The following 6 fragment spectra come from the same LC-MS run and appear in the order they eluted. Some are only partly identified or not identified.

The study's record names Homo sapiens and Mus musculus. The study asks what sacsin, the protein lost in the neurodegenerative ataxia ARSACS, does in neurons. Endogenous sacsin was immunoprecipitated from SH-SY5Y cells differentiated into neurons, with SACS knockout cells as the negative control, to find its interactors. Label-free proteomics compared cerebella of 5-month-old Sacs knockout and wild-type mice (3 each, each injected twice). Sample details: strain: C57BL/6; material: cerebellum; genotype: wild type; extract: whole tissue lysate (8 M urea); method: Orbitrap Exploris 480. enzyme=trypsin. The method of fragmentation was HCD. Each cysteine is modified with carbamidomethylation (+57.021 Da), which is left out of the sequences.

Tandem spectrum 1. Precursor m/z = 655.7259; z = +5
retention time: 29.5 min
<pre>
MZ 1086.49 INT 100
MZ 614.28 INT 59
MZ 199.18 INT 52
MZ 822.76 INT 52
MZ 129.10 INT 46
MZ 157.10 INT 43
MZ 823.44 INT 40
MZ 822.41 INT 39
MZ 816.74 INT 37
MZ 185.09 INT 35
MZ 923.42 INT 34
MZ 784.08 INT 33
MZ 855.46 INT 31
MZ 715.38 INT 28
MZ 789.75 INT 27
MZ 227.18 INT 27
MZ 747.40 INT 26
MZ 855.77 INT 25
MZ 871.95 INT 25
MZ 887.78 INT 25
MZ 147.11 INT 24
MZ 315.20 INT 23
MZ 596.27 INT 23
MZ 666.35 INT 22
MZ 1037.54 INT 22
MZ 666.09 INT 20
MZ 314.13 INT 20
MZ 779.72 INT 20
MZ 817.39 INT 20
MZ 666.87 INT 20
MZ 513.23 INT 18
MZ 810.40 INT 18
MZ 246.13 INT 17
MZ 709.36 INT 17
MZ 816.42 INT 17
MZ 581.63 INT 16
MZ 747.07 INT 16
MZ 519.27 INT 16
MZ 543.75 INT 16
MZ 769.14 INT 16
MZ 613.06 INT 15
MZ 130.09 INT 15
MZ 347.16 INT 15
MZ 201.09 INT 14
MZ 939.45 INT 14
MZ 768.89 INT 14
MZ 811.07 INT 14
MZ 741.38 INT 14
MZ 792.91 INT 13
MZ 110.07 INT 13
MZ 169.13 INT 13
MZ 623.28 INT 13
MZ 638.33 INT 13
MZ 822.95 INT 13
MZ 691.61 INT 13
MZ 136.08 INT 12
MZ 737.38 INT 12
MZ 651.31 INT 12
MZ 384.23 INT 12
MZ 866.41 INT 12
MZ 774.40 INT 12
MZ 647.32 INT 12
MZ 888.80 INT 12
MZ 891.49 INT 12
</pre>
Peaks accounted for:
y1 +K	147.11
y3 +PA	315.20
y6 +VKS(+79.97)	709.36
y12++	715.38
y15++ +PTD	871.95
y15+++	581.63
y20+++	779.72
y21+++ +Q	822.41
y23+++ +PV	887.78
b2 +SP	185.09
b3 +E	314.13
b5 +AQ	513.23
b6 +T	614.28
b8 +PV	810.40
b17++	923.42
y1-H2O	129.10
y1-NH3	130.09
y4-H3PO4	384.23
y15-H3PO4++	822.95
y16-H3PO4++	891.49
b6-H2O	596.27
a2	157.10
imm H	110.07
Hits: {"SPEAQTPVQEEAKHPTDIRPPEQVKS(+79.97)PAK": "85%", "something else": "15%"}
Elemental formula: C138H225N40O50P
Bond coverage: 11 of 28
Protein match: Neurofilament heavy polypeptide (Nefh, P19246)

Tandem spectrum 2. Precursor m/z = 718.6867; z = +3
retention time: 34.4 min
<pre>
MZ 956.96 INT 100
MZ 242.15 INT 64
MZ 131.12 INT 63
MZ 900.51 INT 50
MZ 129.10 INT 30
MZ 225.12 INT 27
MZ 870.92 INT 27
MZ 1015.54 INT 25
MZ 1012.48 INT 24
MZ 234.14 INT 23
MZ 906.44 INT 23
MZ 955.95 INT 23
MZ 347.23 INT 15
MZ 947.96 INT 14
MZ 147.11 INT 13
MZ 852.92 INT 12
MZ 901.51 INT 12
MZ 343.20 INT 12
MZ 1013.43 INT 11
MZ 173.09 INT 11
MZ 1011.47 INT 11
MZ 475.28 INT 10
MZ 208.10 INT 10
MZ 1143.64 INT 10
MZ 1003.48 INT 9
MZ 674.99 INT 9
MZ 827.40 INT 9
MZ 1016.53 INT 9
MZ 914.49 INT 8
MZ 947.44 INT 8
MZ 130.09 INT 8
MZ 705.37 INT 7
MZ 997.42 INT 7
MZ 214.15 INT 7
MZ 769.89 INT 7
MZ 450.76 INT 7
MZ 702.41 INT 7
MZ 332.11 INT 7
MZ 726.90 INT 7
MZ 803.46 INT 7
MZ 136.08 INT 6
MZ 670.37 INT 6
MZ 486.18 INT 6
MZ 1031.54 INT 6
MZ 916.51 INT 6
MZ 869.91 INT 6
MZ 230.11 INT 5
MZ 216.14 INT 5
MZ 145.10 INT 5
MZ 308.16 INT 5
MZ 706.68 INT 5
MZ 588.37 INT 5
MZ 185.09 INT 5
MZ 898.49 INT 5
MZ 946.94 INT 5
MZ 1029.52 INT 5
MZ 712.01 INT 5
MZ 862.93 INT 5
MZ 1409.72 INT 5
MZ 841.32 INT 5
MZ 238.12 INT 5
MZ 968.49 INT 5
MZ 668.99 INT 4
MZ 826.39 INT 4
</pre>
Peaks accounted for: -
Hits: unknown

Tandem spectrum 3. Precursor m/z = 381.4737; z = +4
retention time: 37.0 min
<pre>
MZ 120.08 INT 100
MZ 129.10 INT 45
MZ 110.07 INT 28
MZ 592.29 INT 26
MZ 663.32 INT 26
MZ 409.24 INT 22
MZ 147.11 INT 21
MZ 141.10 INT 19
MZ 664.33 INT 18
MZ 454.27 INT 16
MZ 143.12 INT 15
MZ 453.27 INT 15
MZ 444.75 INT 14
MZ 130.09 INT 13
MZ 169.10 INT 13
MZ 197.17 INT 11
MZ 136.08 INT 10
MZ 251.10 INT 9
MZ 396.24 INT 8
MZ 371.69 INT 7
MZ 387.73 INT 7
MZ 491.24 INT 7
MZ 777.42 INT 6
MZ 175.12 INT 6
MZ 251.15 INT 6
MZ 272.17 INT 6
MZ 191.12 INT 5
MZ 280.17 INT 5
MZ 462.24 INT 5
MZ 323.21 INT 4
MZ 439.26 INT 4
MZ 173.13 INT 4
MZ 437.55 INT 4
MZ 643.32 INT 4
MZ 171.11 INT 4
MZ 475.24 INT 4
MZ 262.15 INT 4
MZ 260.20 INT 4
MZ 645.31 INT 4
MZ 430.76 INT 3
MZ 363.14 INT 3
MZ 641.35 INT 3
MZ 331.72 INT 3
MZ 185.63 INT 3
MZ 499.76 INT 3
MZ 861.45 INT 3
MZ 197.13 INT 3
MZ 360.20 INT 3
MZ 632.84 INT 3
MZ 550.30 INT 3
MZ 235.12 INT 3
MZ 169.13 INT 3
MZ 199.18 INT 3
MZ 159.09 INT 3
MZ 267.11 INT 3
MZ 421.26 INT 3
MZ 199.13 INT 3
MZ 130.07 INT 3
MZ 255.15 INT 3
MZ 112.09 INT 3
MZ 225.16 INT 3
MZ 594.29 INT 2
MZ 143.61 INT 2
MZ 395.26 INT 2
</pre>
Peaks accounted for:
y1 +K	147.11
y2 +L	260.20
y7	861.45
y8++ +H	499.76
y11++ +GIL	641.35
b6++	331.72
b7++ +E	396.24
b8++ +N	453.27
y1-H2O	129.10
y1-NH3	130.09
y4-NH3	454.27
y8-NH3++	491.24
y11-NH3++	632.84
b2-NH3	225.16
b3-H2O++	141.10
b4-NH3	395.26
b6-NH3++	323.21
b7-NH3++	387.73
b8-NH3++	444.75
internal-IG-CO	143.12
internal-T(-18.01)L-CO	169.13
internal-IG	171.11
internal-T(-18.01)L	197.13
internal-LH	251.15
internal-HE	267.11
internal-GILH	421.26
imm H	110.07
imm F	120.08
Hits: {"KIGILHENFQT(-18.01)LK": "85%", "something else": "15%"}
Elemental formula: C71H115N19O18
Bond coverage: 7 of 12

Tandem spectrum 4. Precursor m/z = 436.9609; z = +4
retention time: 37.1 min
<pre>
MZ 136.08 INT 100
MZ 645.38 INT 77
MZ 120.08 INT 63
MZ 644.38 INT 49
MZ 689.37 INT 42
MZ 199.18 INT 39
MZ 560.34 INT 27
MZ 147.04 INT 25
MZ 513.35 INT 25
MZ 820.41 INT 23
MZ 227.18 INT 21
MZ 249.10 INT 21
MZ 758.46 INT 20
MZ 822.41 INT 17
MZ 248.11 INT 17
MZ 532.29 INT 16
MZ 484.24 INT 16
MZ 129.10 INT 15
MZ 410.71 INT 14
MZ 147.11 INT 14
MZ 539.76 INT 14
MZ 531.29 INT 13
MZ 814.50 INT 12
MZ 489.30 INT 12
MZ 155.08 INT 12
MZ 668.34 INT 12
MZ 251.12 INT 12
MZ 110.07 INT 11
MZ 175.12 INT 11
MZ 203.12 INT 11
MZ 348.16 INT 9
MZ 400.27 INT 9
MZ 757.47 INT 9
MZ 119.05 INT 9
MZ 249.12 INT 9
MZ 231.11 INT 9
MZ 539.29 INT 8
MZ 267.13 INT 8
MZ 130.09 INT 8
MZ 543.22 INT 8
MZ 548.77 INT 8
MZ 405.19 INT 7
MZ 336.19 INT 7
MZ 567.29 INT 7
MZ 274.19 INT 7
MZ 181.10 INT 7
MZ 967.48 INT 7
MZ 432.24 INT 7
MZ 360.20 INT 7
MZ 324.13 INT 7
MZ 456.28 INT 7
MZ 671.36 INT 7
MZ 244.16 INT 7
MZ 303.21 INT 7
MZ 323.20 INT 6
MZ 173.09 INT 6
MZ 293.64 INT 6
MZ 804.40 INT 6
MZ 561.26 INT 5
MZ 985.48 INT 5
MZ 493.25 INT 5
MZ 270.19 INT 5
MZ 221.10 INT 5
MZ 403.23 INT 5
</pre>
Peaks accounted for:
y1 +K	147.11
y2 +R	303.21
y3 +W	489.30
y4 +A	560.34
y5 +E	689.37
y6 +M	820.41
y6++	410.71
y7 +F	967.48
y7++	484.24
y8++ +E	548.77
y1-H2O	129.10
y1-NH3	130.09
y5-H2O	671.36
y5-H2O++	336.19
y8-H2O++	539.76
b2-H2O	248.11
b2-NH3	249.10
b3-NH3	348.16
b4-NH3	405.19
imm H	110.07
imm F	120.08
Hits: {"QHVGS(-18.01)SAEFMEAWRK": "30%", "QHVGSS(-18.01)AEFMEAWRK": "30%", "QHVGSSAE(-18.01)FMEAWRK": "30%"}

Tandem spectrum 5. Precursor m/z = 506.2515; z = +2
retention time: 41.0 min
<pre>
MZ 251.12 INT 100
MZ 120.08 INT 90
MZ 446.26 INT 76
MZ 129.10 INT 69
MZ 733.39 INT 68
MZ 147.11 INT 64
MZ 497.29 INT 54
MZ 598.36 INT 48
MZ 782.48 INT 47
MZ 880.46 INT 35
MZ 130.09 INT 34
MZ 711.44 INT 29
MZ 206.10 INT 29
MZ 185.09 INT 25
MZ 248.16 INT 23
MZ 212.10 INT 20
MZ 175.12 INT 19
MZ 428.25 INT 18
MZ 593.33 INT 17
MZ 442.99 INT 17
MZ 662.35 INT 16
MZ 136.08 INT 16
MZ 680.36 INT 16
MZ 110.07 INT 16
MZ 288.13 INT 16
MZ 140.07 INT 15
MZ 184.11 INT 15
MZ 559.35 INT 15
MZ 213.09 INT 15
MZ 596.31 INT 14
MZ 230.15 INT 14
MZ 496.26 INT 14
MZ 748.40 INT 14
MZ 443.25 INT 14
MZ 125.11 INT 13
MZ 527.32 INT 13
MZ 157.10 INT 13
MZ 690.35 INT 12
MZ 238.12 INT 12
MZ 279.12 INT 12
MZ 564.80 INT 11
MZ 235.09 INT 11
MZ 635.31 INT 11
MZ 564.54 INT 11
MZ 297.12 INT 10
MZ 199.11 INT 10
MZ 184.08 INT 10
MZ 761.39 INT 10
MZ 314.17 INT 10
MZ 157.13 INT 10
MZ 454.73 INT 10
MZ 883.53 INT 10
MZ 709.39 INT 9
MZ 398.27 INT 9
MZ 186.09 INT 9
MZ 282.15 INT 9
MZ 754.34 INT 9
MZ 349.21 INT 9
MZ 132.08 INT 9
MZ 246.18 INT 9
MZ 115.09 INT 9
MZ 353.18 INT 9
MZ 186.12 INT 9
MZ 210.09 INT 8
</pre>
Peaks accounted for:
y1 +K	147.11
y2 +T	248.16
y3 +T	349.21
y4 +P	446.26
y5 +F	593.33
y6 +S(-18.01)	662.35
y7 +A	733.39
y8 +F	880.46
b2 +MF	279.12
y1-H2O	129.10
y1-NH3	130.09
y2-H2O	230.15
y4-H2O	428.25
a2	251.12
internal-PT	199.11
internal-FAS(-18.01)	288.13
imm F	120.08
Hits: {"MFAS(-18.01)FPTTK": "85%", "something else": "15%"}
Elemental formula: C48H70N10O12S
Bond coverage: 8 of 8

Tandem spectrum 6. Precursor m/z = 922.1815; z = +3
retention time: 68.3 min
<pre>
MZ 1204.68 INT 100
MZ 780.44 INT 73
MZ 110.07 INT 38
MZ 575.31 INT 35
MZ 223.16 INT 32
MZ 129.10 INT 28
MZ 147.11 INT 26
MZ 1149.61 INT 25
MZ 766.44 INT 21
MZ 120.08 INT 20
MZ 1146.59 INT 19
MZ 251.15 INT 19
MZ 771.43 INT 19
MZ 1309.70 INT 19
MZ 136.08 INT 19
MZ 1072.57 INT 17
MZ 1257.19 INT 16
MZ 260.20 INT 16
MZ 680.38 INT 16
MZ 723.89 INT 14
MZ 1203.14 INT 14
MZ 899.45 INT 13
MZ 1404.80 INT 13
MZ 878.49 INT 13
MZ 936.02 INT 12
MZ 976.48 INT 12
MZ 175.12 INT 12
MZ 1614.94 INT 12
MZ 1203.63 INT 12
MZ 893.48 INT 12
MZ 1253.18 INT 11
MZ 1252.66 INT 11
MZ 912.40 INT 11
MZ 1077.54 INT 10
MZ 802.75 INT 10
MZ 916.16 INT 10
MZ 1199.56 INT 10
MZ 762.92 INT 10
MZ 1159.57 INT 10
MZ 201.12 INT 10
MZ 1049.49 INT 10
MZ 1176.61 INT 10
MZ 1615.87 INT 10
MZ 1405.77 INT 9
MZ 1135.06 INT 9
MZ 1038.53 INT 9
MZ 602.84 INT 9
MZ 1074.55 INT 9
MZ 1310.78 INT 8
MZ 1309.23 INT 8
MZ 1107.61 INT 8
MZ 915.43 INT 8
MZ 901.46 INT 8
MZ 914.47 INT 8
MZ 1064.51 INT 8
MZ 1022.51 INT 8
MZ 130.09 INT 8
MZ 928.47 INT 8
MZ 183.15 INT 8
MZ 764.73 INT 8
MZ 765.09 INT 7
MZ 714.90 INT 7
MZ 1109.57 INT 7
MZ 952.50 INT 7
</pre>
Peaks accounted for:
y1 +K	147.11
y2 +L	260.20
y7	893.48
y9 +TI	1107.61
y10 +P	1204.68
y10++	602.84
y12 +SL	1404.80
y14 +PL	1614.94
y22++	1257.19
b2 +HI	251.15
b10	1149.61
b10++	575.31
b12++ +PL	680.38
b13++ +S	723.89
b14++ +L	780.44
b17++ +PTI	936.02
b20++ +FCN	1146.59
b21++ +I	1203.14
b22++ +V	1252.66
b23++ +L	1309.23
y1-H2O	129.10
y1-NH3	130.09
b13-H2O++	714.90
b14-H2O++	771.43
a2	223.16
parent-NH3+++	916.16
internal-IS	201.12
imm H	110.07
imm F	120.08
Hits: {"HISLRNEGNKPLSLPTIFCNIVLK as its M+1 isotope": "90%"}
Elemental formula: C124H207N35O34S
Bond coverage: 11 of 23